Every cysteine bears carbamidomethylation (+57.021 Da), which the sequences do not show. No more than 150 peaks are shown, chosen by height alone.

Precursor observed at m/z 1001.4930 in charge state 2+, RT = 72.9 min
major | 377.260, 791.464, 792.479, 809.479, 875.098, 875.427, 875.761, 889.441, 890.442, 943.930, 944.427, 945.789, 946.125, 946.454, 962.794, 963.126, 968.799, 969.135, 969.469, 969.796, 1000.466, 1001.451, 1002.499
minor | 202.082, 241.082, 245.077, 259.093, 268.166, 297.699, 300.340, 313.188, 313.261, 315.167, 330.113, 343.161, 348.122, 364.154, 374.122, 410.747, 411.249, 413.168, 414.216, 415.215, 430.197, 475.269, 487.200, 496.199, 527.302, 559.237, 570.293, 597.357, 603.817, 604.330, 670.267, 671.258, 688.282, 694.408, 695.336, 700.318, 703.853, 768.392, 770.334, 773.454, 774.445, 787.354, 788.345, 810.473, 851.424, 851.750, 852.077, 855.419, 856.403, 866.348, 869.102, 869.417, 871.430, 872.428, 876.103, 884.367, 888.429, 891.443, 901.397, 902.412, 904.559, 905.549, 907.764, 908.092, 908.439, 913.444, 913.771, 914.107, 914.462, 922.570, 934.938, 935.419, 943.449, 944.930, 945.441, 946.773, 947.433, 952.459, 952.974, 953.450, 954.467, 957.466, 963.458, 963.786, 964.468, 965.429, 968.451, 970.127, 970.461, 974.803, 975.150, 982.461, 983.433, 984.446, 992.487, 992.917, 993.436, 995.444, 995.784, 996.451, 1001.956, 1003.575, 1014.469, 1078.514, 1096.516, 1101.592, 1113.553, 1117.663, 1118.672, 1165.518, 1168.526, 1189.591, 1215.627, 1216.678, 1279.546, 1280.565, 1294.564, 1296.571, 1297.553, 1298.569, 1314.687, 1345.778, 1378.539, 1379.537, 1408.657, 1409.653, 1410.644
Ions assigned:
377.260  y3+ +PVR(+6.02)
695.336  y5+ +HT(+79.97)
889.441  y7+ +PP
1101.592  y9+ +VI
1215.627  y10+ +N
1314.687  y11+ +V
202.082  b2+ +SN
315.167  b3+ +L
430.197  b4+ +D
559.237  b5+ +E
688.282  b6+ +E
787.354  b7+ +V
901.397  b8+ +N
1113.553  b10+ +VI
597.357  y5-H3PO4+
694.408  y6-H3PO4+
791.464  y7-H3PO4+
871.430  y7-H2O+
904.559  y8-H3PO4+
1117.663  y10-H3PO4+
1345.778  y12-H3PO4+
413.168  b4-NH3+
670.267  b6-H2O+
671.258  b6-NH3+
770.334  b7-NH3+
884.367  b8-NH3+
982.461  b9-H2O+
983.433  b9-NH3+
1096.516  b10-NH3+
902.412  b16-H2O++
992.487  precursor-H2O++
313.188  int. VNV
343.161  int. NLD
374.122  int. DEE
872.428  y7-H2O+ isotope
890.442  y7+ isotope
891.443  y7+ 2nd isotope
1118.672  y10-H3PO4+ isotope
Putative IDs:
1. SNLDEEVNVIPPHT(+79.97)PVR(+6.02) | 0.99
Modified residues: phosphorylation on T14 and a heavy SILAC label on R17
Explained intensity: 25%
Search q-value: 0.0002
Protein's organism: Homo sapiens
Order taken from the database: S1-N2, V9-I10, H13-T14, P15-R17

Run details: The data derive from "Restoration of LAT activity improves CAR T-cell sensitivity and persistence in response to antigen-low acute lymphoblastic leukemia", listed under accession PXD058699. Taxonomy: Homo sapiens. The sample: strain: Jurkat (CD22BBz CAR clone) co-incubated with NALM6; material: cells; time: 15 min co-incubation; extract: phosphopeptides (TiO2 and Fe-NTA enrichment); fraction: high pH fraction 6. Proteins were proteolysed with trypsin. The fragmentation method was HCD, and the measurements were made on Q Exactive HF-X.